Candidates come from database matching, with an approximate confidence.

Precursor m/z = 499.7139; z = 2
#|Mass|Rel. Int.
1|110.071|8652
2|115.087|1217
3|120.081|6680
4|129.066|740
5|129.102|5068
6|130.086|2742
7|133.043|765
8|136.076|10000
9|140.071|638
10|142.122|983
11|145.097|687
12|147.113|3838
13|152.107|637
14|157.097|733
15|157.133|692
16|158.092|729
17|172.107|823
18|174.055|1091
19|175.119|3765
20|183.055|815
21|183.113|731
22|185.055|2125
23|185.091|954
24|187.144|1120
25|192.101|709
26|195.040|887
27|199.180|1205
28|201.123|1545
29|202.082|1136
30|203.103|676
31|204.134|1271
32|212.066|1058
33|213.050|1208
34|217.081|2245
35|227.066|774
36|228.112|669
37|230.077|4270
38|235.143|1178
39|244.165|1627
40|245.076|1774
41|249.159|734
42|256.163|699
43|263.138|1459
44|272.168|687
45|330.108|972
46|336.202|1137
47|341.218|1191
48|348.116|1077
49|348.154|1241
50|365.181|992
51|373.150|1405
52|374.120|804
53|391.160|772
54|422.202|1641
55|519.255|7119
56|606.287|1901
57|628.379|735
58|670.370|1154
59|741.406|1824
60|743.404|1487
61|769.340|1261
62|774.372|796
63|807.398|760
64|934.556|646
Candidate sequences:
1. DNYSPGW[Dioxidation]K [90%]
Modifications: dioxidation on W7; Intensity explained: 39%; Bonds covered: 6 of 7; Order taken from the database: D1-N2
Fragment annotation: y1 +K (147.11), y2 +W[Dioxidation] (365.18), y3 +G (422.20), y4 +P (519.26), y5 +S (606.29), b2 +DN (230.08), y1-H2O (129.10), y1-NH3 (130.09), y2-NH3 (348.15), b2-H2O (212.07), b2-NH3 (213.05), a2 (202.08), int PGW[Dioxidation] (373.15), Imm-Y (136.08)

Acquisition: Species in the dataset: Spodoptera frugiperda and Trichoplusia ni. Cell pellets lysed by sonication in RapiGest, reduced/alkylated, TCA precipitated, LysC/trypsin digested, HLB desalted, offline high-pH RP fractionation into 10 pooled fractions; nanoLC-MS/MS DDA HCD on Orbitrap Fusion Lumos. Experimental condition: strain: Sf21; material: cells; extract: tryptic peptides, high pH reversed-phase prefractionated; method: MaxQuant Andromeda peak list, HCD FTMS. Proteins were cut into peptides with trypsin. These are deconvoluted peaks, so an ion of higher charge, the precursor included, can appear at its 1+ m/z.